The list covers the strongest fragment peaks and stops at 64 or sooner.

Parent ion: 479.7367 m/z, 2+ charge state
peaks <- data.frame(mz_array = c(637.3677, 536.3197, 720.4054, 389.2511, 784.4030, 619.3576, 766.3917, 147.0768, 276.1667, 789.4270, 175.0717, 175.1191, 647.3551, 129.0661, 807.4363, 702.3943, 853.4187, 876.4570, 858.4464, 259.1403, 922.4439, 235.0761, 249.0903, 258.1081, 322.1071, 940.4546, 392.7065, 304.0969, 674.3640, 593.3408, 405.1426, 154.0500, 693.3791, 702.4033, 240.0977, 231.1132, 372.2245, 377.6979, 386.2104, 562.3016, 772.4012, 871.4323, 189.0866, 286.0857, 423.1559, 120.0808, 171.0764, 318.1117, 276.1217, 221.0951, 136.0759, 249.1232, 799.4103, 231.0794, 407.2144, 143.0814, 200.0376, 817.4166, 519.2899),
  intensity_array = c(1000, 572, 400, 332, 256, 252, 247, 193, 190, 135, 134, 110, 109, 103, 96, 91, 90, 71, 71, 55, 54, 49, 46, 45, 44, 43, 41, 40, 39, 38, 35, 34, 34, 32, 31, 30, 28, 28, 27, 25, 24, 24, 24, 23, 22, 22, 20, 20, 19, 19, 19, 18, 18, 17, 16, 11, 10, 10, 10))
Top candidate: SSM[Oxidation]TFLTR
Match probability: 99%
Other contenders: none close
Modifications: oxidation on M3
Cleavages seen: 7 of 7
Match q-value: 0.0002
Residues the ladder does not order: none
Labelled peaks: y1 +R 175.1191, y2 +T 276.1667, y3 +L 389.2511, y4 +F 536.3197, y5 +T 637.3677, y6 +M[Oxidation] 784.4030, y6 2+ 392.7065, y7 +S 871.4323, b2 +SS 175.0717, b3 +M[Oxidation] 322.1071, b4 +T 423.1559, y2-NH3 259.1403, y3-NH3 372.2245, y4-NH3 519.2899, y5-H2O 619.3576, y6-CH4SO 720.4054, y6-H2O 766.3917, y7-CH4SO 807.4363, y7-H2O 853.4187, b3-CH4SO 258.1081, b3-H2O 304.0969, b4-H2O 405.1426, a2 147.0768, int(M[Oxidation]T-CO) 221.0951, int(M[Oxidation]T-H2O) 231.0794, int(TF-H2O) 231.1132, int(SM[Oxidation]) 235.0761, int(M[Oxidation]T) 249.0903, int(TF) 249.1232, F immonium 120.0808

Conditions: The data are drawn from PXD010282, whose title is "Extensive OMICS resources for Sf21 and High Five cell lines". Species listed for the study: Spodoptera frugiperda and Trichoplusia ni. Experimental condition: strain: High Five; material: cells; extract: tryptic peptides, high pH reversed-phase prefractionated; method: MaxQuant Andromeda peak list, HCD FTMS. Enzymatic digestion was performed using trypsin. Multiply charged fragments may be listed at their singly charged m/z, since the data were charge-deconvoluted.